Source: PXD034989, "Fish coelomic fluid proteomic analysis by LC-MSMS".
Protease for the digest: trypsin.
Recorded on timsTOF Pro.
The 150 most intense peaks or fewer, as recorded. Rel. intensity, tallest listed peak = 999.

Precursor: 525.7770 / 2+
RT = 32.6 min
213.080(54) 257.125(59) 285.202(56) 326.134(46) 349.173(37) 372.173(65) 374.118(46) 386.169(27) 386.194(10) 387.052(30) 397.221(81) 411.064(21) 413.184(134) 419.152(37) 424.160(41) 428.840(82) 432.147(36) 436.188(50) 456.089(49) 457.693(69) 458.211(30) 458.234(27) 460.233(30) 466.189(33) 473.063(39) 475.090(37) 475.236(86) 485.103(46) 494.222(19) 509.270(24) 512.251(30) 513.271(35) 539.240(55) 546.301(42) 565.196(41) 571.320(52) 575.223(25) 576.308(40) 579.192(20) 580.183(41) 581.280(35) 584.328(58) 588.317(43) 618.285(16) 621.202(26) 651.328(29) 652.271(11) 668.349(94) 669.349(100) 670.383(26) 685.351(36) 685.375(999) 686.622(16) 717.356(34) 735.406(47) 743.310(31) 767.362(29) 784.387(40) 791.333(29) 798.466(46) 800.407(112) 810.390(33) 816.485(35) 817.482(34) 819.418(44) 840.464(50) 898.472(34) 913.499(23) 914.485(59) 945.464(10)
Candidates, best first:
1. HLDPIWNR: 0.99
Error: -1.2 ppm | Matched intensity: 38% | Bonds covered: 5 of 7
Labelled peaks: 397.221 = internal-PIW, 458.211 = y3-NH3, 475.236 = y3, 576.308 = b5, 588.317 = y4, 668.349 = y5-NH3, 685.375 = y5, 800.407 = y6, 913.499 = y7